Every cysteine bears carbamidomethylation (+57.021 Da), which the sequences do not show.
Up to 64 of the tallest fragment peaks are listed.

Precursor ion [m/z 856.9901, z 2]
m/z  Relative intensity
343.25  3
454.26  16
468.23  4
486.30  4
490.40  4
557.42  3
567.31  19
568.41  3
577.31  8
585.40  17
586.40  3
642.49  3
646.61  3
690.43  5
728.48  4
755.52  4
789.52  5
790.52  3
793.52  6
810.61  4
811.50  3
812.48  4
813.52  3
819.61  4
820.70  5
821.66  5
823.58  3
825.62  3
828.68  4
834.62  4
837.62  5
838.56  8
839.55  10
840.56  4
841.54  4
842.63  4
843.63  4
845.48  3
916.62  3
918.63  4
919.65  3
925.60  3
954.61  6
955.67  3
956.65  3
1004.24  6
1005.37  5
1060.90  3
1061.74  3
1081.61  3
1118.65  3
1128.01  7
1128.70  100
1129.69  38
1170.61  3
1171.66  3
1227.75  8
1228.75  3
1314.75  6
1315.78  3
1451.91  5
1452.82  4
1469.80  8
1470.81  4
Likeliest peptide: VADLSVPQ(+0.98)LVLSFVPK [highly likely]
Modifications: deamidation on Q8
Molecular formula: C81H133N17O23
Calculated monoisotopic mass: 1711.9760 Da
Labelled peaks: {"343.25": "y3 +VPK", "490.40": "y4 +F", "577.31": "y5 +S", "690.43": "y6 +L", "789.52": "y7 +V", "1128.70": "y10 +PQ(+0.98)L", "1227.75": "y11 +V", "1314.75": "y12 +S", "486.30": "b5", "585.40": "b6 +V", "1469.80": "b14", "468.23": "b5-H2O", "567.31": "b6-H2O", "793.52": "b8-H2O", "1118.65": "b11-H2O", "1451.91": "b14-H2O", "557.42": "a6", "568.41": "b6-H2O 13C", "586.40": "b6 13C", "790.52": "y7 13C", "1129.69": "y10 13C", "1228.75": "y11 13C", "1315.78": "y12 13C", "1470.81": "b14 13C"}

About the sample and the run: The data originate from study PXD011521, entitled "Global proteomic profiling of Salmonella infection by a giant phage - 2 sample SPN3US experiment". enzyme=trypsin. Acquisition instrument: LTQ Orbitrap Velos. Low-resolution MS/MS; allow 0.5 m/z on fragment masses.